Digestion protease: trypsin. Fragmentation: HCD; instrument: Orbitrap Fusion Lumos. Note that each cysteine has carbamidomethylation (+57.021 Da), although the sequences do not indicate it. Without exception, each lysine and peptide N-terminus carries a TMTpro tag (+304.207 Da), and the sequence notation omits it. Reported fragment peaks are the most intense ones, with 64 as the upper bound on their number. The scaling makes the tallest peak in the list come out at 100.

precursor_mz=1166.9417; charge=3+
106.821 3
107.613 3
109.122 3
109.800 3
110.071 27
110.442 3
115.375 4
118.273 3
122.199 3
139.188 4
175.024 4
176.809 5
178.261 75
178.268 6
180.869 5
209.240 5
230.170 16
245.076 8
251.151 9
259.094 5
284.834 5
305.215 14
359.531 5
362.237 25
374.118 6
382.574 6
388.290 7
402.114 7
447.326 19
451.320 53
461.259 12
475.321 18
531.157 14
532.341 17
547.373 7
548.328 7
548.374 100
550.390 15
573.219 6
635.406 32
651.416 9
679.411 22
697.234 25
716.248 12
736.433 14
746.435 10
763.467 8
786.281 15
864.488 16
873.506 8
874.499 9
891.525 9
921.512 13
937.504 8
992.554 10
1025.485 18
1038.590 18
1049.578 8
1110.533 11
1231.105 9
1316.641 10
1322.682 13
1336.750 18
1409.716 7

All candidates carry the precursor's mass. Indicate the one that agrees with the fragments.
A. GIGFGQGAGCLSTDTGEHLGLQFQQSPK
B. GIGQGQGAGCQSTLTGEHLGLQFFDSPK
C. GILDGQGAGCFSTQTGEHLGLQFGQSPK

A

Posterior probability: 99%
Ion assignments: 451.32 -> y1 | 548.37 -> y2 | 635.41 -> y3 | 763.47 -> y4 | 891.53 -> y5 | 1038.59 -> y6 | 1336.75 -> y9 | 937.50 -> y14++ | 362.24 -> b1 | 475.32 -> b2 | 532.34 -> b3 | 679.41 -> b4 | 736.43 -> b5 | 864.49 -> b6 | 921.51 -> b7 | 992.55 -> b8 | 1049.58 -> b9 | 1322.68 -> b11 | 1409.72 -> b12 | 1025.49 -> b18++ | 1110.53 -> b20++ | 1231.11 -> b22++ | 746.44 -> y4-NH3 | 873.51 -> y5-H2O | 874.50 -> y5-NH3 | 447.33 -> a2 | 651.42 -> a4 | 251.15 -> internal HL | 110.07 -> imm(H) | 305.22 -> cleaved tag